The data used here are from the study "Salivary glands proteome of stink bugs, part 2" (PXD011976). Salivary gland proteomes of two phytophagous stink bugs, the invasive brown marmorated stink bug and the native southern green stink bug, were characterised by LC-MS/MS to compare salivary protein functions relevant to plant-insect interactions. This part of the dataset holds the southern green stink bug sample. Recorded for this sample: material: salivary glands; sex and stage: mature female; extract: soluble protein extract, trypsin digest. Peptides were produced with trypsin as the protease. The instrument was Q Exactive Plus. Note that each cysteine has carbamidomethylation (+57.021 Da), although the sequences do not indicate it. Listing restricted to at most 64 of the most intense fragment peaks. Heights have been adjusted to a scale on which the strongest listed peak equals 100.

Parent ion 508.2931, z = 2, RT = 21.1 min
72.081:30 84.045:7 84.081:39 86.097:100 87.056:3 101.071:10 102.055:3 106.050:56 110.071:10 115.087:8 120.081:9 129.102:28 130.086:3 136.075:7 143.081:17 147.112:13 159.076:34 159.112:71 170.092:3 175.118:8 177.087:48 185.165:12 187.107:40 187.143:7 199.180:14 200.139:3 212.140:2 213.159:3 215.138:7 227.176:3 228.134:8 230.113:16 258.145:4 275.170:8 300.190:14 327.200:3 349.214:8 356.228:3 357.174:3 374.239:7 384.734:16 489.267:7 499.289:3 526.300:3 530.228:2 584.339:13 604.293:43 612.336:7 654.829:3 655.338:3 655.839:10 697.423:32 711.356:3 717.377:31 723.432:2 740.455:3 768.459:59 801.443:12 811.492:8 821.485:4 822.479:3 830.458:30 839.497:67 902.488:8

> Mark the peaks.
- 72.081: V immonium
- 84.045: E-H2O immonium
- 84.081: K-NH3 immonium
- 86.097: L/I immonium
- 101.071: Q immonium
- 102.055: E immonium
- 106.050: y1
- 115.087: int. AA-CO
- 143.081: int. AA
- 159.076: y2-H2O
- 177.087: y2
- 200.139: int. VQ-CO
- 228.134: int. VQ
- 230.113: y3-H2O
- 327.200: int. VQV
- 349.214: b6^2+
- 356.228: b3
- 357.174: int. QVE
- 384.734: b7^2+
- 499.289: precursor-H2O^2+
- 584.339: b5
- 697.423: b6
- 768.459: b7
- 821.485: b8-H2O
- 839.497: b8

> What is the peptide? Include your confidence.
KVQVELAAAS
Posterior probability: 0.99
Next best: -

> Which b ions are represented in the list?
b3, b5, b6, b7 and b8.